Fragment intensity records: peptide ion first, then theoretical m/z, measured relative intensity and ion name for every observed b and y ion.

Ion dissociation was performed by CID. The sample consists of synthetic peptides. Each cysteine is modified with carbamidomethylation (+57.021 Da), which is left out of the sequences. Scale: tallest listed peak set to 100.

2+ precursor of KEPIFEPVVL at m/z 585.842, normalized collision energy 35
"231.17","11" [y2] "258.14","1" [b2] "308.18","1" [b5++] "330.24","1" [y3] "355.20","1" [b3] "421.23","1" [b7++] "427.29","17" [y4] "468.28","9" [b4] "470.76","8" [b8++] "520.29","100" [b9++]
"556.33","11" [y5] "615.35","14" [b5] "703.40","7" [y6] "744.39","18" [b6] "816.49","1" [y7] "841.45","1" [b7] "913.54","6" [y8] "940.51","38" [b8] "1039.58","26" [b9] "1042.58","1" [y9]

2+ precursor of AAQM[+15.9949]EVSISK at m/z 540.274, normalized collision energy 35
"234.14","21" [y2] "267.17","1" [y5++] "271.14","5" [b3] "347.23","10" [y3] "405.21","1" [y7++] "418.18","9" [b4] "434.26","55" [y4] "469.24","100" [y8++] "504.76","22" [y9++] "533.33","14" [y5]
"547.22","3" [b5] "646.29","24" [b6] "662.37","17" [y6] "733.32","6" [b7] "809.41","37" [y7] "846.40","11" [b8] "933.43","5" [b9] "937.47","10" [y8] "1008.50","1" [y9]

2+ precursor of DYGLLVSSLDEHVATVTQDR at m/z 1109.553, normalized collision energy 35
"336.12","9" [b3] "418.20","6" [y3] "449.20","9" [b4] "519.25","41" [y4] "562.29","19" [b5] "578.29","1" [y10++] "618.32","19" [y5] "661.36","20" [b6] "665.32","1" [b12++] "692.35","2" [y12++]
"719.37","45" [y6] "748.39","7" [b7] "750.37","3" [b14++] "779.38","19" [y14++] "790.41","100" [y7] "828.91","22" [y15++] "835.42","5" [b8] "850.43","3" [b16++] "885.46","33" [y16++] "889.47","44" [y8]
"942.00","3" [y17++] "948.50","9" [b9] "970.51","27" [y18++] "1022.50","3" [b19++] "1026.53","52" [y9] "1052.04","93" [y19++] "1063.53","15" [b10] "1155.58","71" [y10] "1192.57","6" [b11] "1270.60","60" [y11]
"1329.63","25" [b12] "1383.69","34" [y12] "1428.70","61" [b13] "1470.72","40" [y13] "1499.74","29" [b14] "1557.75","100" [y14] "1600.79","8" [b15] "1656.82","30" [y15] "1699.85","15" [b16] "1769.90","7" [y16]
"1800.90","2" [b17] "1928.96","3" [b18]

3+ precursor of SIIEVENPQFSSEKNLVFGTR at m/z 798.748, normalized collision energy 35
"276.17","2" [y2] "290.17","1" [y5++] "314.21","4" [b3] "333.19","3" [y3] "403.73","1" [y7++] "443.25","14" [b4] "480.26","9" [y4] "532.30","2" [y9++] "542.32","16" [b5] "575.81","8" [y10++]
"579.32","13" [y5] "619.33","14" [y11++] "671.36","14" [b6] "692.41","15" [y6] "692.86","15" [y12++] "756.89","10" [y13++] "785.40","11" [b7] "805.42","9" [y14++] "806.45","5" [y7] "862.44","45" [y15++]
"882.46","4" [b8] "908.46","7" [b16++] "926.96","100" [y16++] "934.55","1" [y8] "957.99","4" [b17++] "976.50","83" [y17++] "1010.52","11" [b9] "1060.04","5" [b19++] "1063.59","1" [y9] "1110.56","4" [b20++]
"1154.10","1" [y20++] "1157.58","3" [b10] "1237.65","1" [y11] "1384.72","1" [y12] "1460.69","1" [b13]

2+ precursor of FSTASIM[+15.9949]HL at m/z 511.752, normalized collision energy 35
"235.11","33" [b2] "265.14","1" [y4++] "269.16","9" [y2] "308.66","1" [y5++] "336.16","5" [b3] "344.18","2" [y6++] "394.70","31" [y7++] "407.19","14" [b4] "416.20","24" [y3] "438.22","4" [y8++]
"446.21","18" [b8++] "494.22","100" [b5] "529.28","26" [y4] "607.31","4" [b6] "616.31","89" [y5] "687.35","45" [y6] "754.34","2" [b7] "788.40","90" [y7] "875.43","13" [y8] "891.40","3" [b8]

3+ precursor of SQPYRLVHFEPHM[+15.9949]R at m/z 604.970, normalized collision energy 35
"175.12","2" [y1] "216.10","7" [b2] "230.11","1" [y3++] "278.64","3" [y4++] "313.15","1" [b3] "322.15","2" [y2] "343.16","3" [y5++] "373.20","2" [b6++] "422.74","2" [b7++] "459.21","3" [y3]
"476.21","5" [b4] "485.22","6" [y7++] "491.27","17" [b8++] "556.27","23" [y4] "564.80","9" [b9++] "591.30","5" [y9++] "629.32","16" [b10++] "632.32","2" [b5] "669.35","2" [y10++] "685.31","8" [y5]
"745.40","3" [b6] "746.38","3" [b12++] "750.88","5" [y11++] "799.41","100" [y12++] "832.38","9" [y6] "844.47","8" [b7] "863.44","4" [y13++] "969.44","2" [y7] "981.53","5" [b8] "1068.50","1" [y8]
"1128.59","1" [b9] "1181.59","1" [y9] "1257.64","1" [b10] "1354.69","1" [b11]

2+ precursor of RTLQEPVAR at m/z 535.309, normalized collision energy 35
"175.12","20" [y1] "246.16","2" [y2] "250.15","1" [b4++] "258.16","2" [b2] "286.16","1" [y5++] "314.67","1" [b5++] "345.22","1" [y3] "350.19","1" [y6++] "363.20","3" [b6++] "371.24","4" [b3]
"412.73","1" [b7++] "442.28","100" [y4] "448.25","2" [b8++] "457.26","4" [y8++] "499.30","12" [b4] "571.32","6" [y5] "628.34","84" [b5] "699.38","7" [y6] "725.39","2" [b6] "812.46","15" [y7]
"824.46","21" [b7] "895.50","33" [b8] "913.51","26" [y8]

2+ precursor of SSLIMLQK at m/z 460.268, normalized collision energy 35
"147.11","11" [y1] "175.07","20" [b2] "260.15","5" [y4++] "275.17","6" [y2] "288.16","22" [b3] "316.69","1" [y5++] "373.24","62" [y6++] "388.26","17" [y3] "401.24","30" [b4] "416.75","6" [y7++]
"519.30","75" [y4] "532.28","11" [b5] "632.38","100" [y5] "645.36","12" [b6] "745.46","79" [y6] "773.42","18" [b7] "832.50","2" [y7]